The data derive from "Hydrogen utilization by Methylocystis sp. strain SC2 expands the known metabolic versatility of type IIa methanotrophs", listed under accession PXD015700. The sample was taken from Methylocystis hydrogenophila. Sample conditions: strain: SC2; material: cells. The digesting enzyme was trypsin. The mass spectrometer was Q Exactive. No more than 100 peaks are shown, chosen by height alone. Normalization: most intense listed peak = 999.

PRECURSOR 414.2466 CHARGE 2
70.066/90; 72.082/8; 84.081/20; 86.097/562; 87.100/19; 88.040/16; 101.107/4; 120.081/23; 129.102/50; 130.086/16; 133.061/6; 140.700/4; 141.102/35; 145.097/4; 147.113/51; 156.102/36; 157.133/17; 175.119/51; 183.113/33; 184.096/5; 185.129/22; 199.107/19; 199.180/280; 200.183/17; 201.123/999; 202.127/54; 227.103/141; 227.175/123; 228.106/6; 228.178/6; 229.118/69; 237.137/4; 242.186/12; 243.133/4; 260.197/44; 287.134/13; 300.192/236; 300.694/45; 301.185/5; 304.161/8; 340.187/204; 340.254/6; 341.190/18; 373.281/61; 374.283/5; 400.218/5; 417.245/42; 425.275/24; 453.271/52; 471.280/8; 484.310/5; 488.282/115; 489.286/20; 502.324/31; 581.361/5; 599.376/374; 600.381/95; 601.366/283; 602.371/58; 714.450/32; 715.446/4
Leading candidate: EVEPLLK - 55%
Precursor neutral mass: 826.479 Da
Assignments: 70.066 imm. P, 72.082 imm. V, 84.081 imm. K-NH3, 86.097 imm. L/I, 87.100 imm. L/I iso1, 101.107 imm. K, 129.102 y1-H2O+, 130.086 y1-NH3+, 147.113 y1+, 199.107 int. EP-CO, 201.123 a2+, 202.127 a2+ iso1, 227.103 int. EP, 228.106 int. EP iso1, 229.118 b2+, 242.186 y2-H2O+, 260.197 y2+, 300.192 y5++, 300.694 y5++ iso1, 340.187 int. EPL, 341.190 int. EPL iso1, 373.281 y3+, 374.283 y3+ iso1, 453.271 int. EPLL, 581.361 y5-H2O+, 599.376 y5+, 600.381 y5+ iso1
Apparently also in the isolation window: LLLAIER/2 at m/z 414.27, with 175.119 y1+, 227.175 b2+, 304.161 y2+, 417.245 y3+, 488.282 y4+, 601.366 y5+, 714.450 y6+